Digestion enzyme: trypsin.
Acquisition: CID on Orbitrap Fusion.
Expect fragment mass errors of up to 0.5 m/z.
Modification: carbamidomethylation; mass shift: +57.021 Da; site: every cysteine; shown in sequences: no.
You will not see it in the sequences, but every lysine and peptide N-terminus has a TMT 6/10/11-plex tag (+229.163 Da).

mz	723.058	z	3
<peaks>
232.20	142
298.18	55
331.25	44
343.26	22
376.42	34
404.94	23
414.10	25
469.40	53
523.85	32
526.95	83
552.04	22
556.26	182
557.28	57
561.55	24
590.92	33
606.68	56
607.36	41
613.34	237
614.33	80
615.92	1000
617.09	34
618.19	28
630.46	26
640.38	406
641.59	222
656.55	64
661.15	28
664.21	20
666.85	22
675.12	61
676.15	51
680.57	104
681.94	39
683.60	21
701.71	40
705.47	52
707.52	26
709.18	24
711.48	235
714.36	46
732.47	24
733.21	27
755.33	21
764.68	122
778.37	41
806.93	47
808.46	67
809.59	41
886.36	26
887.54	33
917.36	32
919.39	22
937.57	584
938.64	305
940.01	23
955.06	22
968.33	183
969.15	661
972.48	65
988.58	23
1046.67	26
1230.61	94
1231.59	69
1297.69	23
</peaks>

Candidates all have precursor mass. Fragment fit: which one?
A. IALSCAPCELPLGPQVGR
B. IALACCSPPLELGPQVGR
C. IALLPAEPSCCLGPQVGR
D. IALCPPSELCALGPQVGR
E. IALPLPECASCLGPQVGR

Choice C, IALLPAEPSCCLGPQVGR. Matched b and y ions: 9 for A, 9 for B, 17 for C, 8 for D and 9 for E.

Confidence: very strong, 99%
Fragment ions:
mz,ion
232.20,y2
331.25,y3
343.26,b1
523.85,y9 2+
556.26,y5
557.28,y5 M+1
561.55,b9 2+
613.34,y6
614.33,y6 M+1
615.92,y11 2+
640.38,b4
680.57,y12 2+
764.68,y14 2+
808.46,b6
809.59,b6 M+1
886.36,y8
937.57,b7
938.64,b7 M+1
968.33,b16 2+
1230.61,y11
1231.59,y11 M+1